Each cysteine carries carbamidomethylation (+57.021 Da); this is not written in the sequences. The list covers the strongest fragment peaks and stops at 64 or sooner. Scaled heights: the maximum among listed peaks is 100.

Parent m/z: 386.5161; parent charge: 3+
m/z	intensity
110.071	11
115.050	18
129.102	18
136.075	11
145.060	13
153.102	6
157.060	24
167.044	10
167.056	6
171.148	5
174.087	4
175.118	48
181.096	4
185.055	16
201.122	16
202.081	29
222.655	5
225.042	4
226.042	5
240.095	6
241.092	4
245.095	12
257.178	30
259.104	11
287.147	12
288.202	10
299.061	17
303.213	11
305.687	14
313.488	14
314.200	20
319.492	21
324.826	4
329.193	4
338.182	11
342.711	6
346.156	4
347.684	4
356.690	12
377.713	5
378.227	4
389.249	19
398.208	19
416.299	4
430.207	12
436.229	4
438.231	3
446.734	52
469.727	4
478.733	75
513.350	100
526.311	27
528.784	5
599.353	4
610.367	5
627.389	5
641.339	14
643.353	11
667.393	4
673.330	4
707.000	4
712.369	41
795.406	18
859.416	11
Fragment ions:
| m/z | ion |
|---|---|
| 110.071 | imm. H |
| 174.087 | a2 |
| 175.118 | y1 |
| 185.055 | b2-NH3 |
| 202.081 | b2 |
| 288.202 | y2 |
| 319.492 | y8^3 |
| 347.684 | y6-H2O^2 |
| 356.690 | y6^2 |
| 389.249 | y3 |
| 398.208 | y7-CH4SO^2 |
| 430.207 | y7^2 |
| 446.734 | y8-CH4SO^2 |
| 469.727 | y8-H2O^2 |
| 478.733 | y8^2 |
| 526.311 | y4 |
| 641.339 | y5 |
| 712.369 | y6 |
| 795.406 | y7-CH4SO |
Candidates, best first:
#1 SNPM(ox)ADHTLR - 99%
PTMs: oxidation on M4 | Formula: C46H76N16O17S | Theoretical neutral mass: 1156.5295 Da | Precursor mass error: -2.6 ppm | Matched intensity: 47% | From protein: tRNA (guanine-N(7)-)-methyltransferase (METTL1, Q9UBP6)

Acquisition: The material is from Homo sapiens. The peptide ions were fragmented by HCD.